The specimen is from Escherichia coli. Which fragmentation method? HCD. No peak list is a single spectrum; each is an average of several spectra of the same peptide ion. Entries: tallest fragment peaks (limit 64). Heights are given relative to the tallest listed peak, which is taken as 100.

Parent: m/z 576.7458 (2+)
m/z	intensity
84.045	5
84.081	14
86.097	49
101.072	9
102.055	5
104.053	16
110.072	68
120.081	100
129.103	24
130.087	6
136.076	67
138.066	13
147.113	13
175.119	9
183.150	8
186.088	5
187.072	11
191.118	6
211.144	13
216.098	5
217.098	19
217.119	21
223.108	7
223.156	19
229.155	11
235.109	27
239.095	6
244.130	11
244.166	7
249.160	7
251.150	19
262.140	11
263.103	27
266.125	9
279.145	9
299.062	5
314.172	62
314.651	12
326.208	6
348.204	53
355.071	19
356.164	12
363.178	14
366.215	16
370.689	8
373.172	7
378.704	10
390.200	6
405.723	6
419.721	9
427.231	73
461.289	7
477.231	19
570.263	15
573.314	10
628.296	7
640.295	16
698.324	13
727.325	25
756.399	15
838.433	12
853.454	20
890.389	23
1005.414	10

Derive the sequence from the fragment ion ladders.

A precursor at m/z 576.7458 with charge 2+ means a neutral mass of 1151.477 Da.

With water plus a proton (19.018) as the starting point, the y ladder from the C-terminus reads:
y1 147.113: +128.095 = K
y2 262.140: +115.027 = D
y3 390.200: +128.060 = Q
y4 477.231: +87.031 = S
y5 640.295: +163.064 = Y
y6 727.325: +87.030 = S
y7 890.389: +163.064 = Y
y8 1005.414: +115.025 = D
From the final y ion to the full peptide (MH+): 147.07 = F

The peptide assignment is FDYSYSQDK, for which the calculated mass is 1151.477 Da.

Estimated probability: 0.99
Labelled peaks:
147.11	y1
262.14	y2
390.20	y3
477.23	y4
640.30	y5
727.33	y6
890.39	y7
1005.41	y8
263.10	b2
129.10	y1-H2O
130.09	y1-NH3
244.13	y2-H2O
373.17	y3-NH3
235.11	a2
84.05	immonium Q-NH3
84.08	immonium K-NH3
101.07	immonium Q
120.08	immonium F
136.08	immonium Y